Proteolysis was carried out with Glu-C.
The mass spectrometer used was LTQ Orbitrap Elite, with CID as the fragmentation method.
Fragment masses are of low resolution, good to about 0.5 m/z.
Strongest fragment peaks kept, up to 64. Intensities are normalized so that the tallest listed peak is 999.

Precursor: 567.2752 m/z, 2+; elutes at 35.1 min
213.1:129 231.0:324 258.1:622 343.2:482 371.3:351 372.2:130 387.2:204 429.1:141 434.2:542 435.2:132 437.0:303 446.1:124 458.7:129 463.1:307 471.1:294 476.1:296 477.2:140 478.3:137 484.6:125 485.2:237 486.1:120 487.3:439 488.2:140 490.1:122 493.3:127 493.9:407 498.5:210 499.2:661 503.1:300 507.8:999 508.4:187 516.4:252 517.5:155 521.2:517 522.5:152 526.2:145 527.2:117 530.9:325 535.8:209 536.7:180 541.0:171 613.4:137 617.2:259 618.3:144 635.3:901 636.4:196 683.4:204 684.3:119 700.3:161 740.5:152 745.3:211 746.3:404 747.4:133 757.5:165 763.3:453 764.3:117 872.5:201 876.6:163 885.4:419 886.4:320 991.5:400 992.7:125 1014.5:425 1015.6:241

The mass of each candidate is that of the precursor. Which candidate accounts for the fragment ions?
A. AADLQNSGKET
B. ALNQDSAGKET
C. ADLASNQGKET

Answer: A

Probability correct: 0.99
Assignments: 258.1: b(3)+ | 343.2: a(4)+ | 434.2: y(4)+ | 435.2: y(4)+ 13C | 499.2: b(5)+ | 507.8: b(10)++ | 521.2: y(5)+ | 613.4: b(6)+ | 635.3: y(6)+ | 636.4: y(6)+ 13C | 700.3: b(7)+ | 745.3: y(7)-H2O+ | 757.5: b(8)+ | 763.3: y(7)+ | 764.3: y(7)+ 13C | 885.4: b(9)+ | 991.5: y(9)+ | 1014.5: b(10)+ | 1015.6: b(10)+ 13C